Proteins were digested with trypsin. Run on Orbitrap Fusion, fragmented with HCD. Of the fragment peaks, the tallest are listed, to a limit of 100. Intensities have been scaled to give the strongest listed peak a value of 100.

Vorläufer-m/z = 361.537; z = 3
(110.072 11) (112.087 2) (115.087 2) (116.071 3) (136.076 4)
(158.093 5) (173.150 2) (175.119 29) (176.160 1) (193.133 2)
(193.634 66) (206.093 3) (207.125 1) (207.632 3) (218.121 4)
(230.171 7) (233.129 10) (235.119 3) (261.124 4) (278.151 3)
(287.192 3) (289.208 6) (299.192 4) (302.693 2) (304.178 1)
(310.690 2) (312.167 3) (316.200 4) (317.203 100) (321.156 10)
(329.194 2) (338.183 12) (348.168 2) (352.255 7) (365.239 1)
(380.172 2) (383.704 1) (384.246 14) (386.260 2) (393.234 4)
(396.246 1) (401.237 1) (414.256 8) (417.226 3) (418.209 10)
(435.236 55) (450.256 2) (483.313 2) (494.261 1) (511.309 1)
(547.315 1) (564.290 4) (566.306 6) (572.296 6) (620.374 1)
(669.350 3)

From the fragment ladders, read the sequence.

Since the precursor at m/z 361.537 has charge 3+, its neutral mass is 1081.589 Da.

y ions: C-terminus first, starting mass water plus a proton (19.018):
y1 175.119: +156.101 = R
y2 338.183: +163.064 = Y
y3 435.236: +97.053 = P
y4 572.296: +137.060 = H
y5 669.350: +97.054 = P
Difference between MH+ and the last y ion: 413.25 = a gap that fits P + S, after taking off the terminal +229.16 (order open)

Start at 1.007 (a proton) and follow the b series from the N-terminus:
b1 317.203: +316.196 = S with the terminal +229.16
b2 414.256: +97.053 = P
b3 511.309: +97.053 = P

Peptide matched to the spectrum: [+229.1629]-SPPHPYR, computed mass 1081.587 Da.

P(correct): 0.99
Annotation:
b1 317.203
y3 435.236
y1 175.119
y2 338.183
H immonium 110.072
internal PY-CO 233.129
y2-NH3 321.156
y3-NH3 418.209
b2 414.256
whole tag 230.171
a1 289.208
y4 572.296
y1-NH3 158.093
Y immonium 136.076
internal PY 261.124
y3++ 218.121
y3-H2O 417.226
y5 669.350
internal PH 235.119
a2 386.260
a3 483.313
R-NH3 immonium 112.087
b3 511.309
internal PH-CO 207.125
y6++ 383.704
b2-H2O 396.246